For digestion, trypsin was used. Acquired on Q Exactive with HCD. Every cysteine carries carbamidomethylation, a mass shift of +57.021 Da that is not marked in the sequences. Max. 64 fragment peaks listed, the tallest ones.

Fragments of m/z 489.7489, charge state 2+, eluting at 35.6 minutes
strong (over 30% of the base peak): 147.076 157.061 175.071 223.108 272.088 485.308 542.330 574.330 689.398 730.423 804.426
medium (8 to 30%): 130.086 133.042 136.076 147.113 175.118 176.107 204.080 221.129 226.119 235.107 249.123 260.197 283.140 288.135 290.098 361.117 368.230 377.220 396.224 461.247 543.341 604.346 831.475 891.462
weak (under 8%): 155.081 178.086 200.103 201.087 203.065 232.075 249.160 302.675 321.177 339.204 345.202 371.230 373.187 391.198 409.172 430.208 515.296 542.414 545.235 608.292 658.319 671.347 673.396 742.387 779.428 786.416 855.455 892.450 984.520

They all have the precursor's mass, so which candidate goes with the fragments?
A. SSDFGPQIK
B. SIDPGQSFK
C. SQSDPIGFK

Option A: SSDFGPQIK.

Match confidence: confident, 99%
Assigned peaks: y1 147.11, y2 260.20, y4 485.31, y5 542.33, y6 689.40, y6²⁺ 345.20, y7 804.43, y8 891.46, b2 175.07, b3 290.10, y1-NH3 130.09, y3-NH3 371.23, y7-H2O 786.42, b2-H2O 157.06, b3-H2O 272.09, a2 147.08, int GP 155.08, int SD 203.07, int PQ 226.12, int GPQ 283.14, int PQI 339.20, int GPQI 396.22, int FGPQ 430.21